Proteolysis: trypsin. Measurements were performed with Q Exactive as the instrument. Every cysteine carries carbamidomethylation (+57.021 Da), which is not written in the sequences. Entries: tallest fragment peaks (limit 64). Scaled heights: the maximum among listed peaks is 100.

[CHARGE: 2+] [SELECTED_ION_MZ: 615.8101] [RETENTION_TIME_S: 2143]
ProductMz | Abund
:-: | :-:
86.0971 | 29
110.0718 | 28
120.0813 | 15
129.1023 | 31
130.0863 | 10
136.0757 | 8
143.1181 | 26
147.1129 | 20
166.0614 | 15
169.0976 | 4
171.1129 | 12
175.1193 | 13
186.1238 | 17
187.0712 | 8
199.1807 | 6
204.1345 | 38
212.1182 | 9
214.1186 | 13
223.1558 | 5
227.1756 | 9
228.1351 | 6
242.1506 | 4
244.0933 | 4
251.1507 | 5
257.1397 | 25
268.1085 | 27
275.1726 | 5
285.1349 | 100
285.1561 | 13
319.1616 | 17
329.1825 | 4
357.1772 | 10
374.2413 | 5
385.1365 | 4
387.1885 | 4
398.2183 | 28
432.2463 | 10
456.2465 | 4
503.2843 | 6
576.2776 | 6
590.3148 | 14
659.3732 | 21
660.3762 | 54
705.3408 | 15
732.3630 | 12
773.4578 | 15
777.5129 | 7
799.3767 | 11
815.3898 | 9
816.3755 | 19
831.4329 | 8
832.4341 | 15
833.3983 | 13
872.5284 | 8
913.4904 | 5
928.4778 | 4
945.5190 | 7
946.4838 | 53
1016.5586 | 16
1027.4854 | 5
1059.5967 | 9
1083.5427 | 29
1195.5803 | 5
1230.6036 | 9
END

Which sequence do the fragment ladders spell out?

The 2+ precursor at m/z 615.8101 corresponds to a neutral mass of 1229.606 Da.

Take water plus a proton (19.018) as the start and read the y series from the C-terminus:
y1 147.1129: +128.0951 = K
y2 204.1345: +57.0216 = G
y3 319.1616: +115.0271 = D
y4 432.2463: +113.0847 = L/I
y5 503.2843: +71.0380 = A
y6 590.3148: +87.0305 = S
y7 705.3408: +115.0260 = D
y8 833.3983: +128.0575 = Q
y9 946.4838: +113.0855 = L/I
y10 1083.5427: +137.0589 = H
From the last y ion to the whole peptide (MH+): 147.07 = F

b ladder, starting at 1.007 for a proton, read from the N-terminus:
b2 285.1349: +284.1276 = a gap that fits F + H (order open)
b3 398.2183: +113.0834 = L/I
b 799.3767: +401.1584 = residues not identified by this step
b 1027.4854: +228.1087 = a gap that fits D + L/I, or E + V, or M + P (order open)
Whole peptide (MH+, less water) minus the last b ion: 185.12 = a gap that fits G + K (order open)

FHLQDSALDGK, calculated mass 1229.604 Da, is the peptide that was matched. Caveat: nothing in these steps tells L from I.

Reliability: confident, 99%
Peak identities:
imm(L/I) 86.0971
imm(H) 110.0718
imm(F) 120.0813
y1-H2O 129.1023
y1-NH3 130.0863
y1 147.1129
y2-H2O 186.1238
y2 204.1345
internal HL-CO 223.1558
internal LQ 242.1506
internal QD 244.0933
internal HL 251.1507
a2 257.1397
b2 285.1349
y3 319.1616
internal LQD 357.1772
internal DSAL 387.1885
b3 398.2183
y4 432.2463
y5 503.2843
y6 590.3148
y7 705.3408
b7 799.3767
y8-H2O 815.3898
y8-NH3 816.3755
y8 833.3983
y9-H2O 928.4778
y9 946.4838
b9 1027.4854
y10 1083.5427
Looks chimeric with: NVAIVGVGSQER (2+), giving y1 175.1193, b2 214.1186, b3 285.1561, y5 576.2776, y7 732.3630, y8 831.4329